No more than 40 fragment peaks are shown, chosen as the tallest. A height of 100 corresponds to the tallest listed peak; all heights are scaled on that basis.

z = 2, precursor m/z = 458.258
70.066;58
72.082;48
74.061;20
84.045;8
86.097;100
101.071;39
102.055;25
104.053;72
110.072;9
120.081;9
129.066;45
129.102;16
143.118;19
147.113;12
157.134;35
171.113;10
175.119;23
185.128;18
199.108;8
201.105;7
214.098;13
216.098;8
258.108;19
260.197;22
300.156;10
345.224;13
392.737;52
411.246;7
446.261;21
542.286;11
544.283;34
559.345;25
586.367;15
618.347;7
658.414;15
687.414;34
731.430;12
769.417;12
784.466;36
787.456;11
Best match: GAEVIADLK [strong]
Modifications: none | Molecular formula: C40H70N10O14 | Theoretical neutral mass: 914.5073 Da | Share of listed intensity explained: 43% | Backbone bonds with an ion: 6 of 8 | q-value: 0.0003 | Neutral mass: 914.501 Da
Peak assignments:
  72.082 imm. V
  84.045 imm. E-H2O
  86.097 imm. L/I
  101.071 a2+
  102.055 imm. E
  129.066 b2+
  129.102 y1-H2O+
  147.113 y1+
  258.108 b3+
  260.197 y2+
  300.156 internal AEV
  446.261 y4+
  559.345 y5+
  658.414 y6+
  787.456 y7+

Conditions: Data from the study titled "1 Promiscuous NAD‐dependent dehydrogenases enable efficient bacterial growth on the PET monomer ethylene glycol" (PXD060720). This one is from Paracoccus denitrificans SD1. Recorded for this sample: material: cells. Peptides were generated by digestion with trypsin. Instrument: Orbitrap Exploris 480, HCD.